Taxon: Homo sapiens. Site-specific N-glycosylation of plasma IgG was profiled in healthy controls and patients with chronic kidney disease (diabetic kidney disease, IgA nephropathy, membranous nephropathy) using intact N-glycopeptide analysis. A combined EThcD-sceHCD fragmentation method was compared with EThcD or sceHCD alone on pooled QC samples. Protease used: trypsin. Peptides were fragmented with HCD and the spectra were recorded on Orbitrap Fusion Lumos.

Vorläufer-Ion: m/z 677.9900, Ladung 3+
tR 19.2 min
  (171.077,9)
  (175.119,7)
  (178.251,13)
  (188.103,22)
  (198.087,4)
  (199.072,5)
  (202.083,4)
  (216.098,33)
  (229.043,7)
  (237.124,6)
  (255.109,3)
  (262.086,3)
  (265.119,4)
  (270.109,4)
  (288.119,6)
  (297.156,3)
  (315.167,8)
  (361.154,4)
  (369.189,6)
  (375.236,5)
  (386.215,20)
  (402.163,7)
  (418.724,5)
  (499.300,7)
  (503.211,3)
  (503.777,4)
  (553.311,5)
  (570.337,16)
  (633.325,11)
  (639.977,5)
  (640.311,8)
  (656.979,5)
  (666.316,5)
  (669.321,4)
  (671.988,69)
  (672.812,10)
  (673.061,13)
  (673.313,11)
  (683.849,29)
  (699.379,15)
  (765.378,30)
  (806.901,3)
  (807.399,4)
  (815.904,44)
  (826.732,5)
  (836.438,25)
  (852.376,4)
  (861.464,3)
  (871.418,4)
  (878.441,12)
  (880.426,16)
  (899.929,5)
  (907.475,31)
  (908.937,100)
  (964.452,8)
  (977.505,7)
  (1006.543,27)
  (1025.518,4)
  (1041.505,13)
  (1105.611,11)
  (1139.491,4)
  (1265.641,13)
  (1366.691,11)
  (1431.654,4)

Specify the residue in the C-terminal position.
R = arginine.

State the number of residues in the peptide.
Peptide length = 18 residues.

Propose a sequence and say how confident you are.
NTGETYTC[Carbamidomethyl]VVAHEALPNR
Probability correct: 99%

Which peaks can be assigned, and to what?
y1 (175.119); a2 (188.103); b2-H2O (198.087); b2-NH3 (199.072); b2 (216.098); int. TY-CO (237.124); b3-H2O (255.109); int. TC[Carbamidomethyl] (262.086); int. TY (265.119); int. TGE-H2O (270.109); int. TGE (288.119); int. TC[Carbamidomethyl]V (361.154); y3-NH3 (369.189); y3 (386.215); b4 (402.163); y7++ (418.724); y4 (499.300); b5 (503.211); y9++ (503.777); y10++ (553.311); y5 (570.337); y11++ (633.325); y17+++ (639.977); y17+++ iso1 (640.311); parent-H2O+++ (671.988); y12++ (683.849); y6 (699.379); y13++ (765.378); y14-H2O++ (806.901); y14-NH3++ (807.399); y14++ (815.904); y7 (836.438); y15-H2O++ (871.418); y15++ (880.426); y16-H2O++ (899.929); y8 (907.475); y16++ (908.937); y9 (1006.543); y10 (1105.611); y11 (1265.641); y12 (1366.691)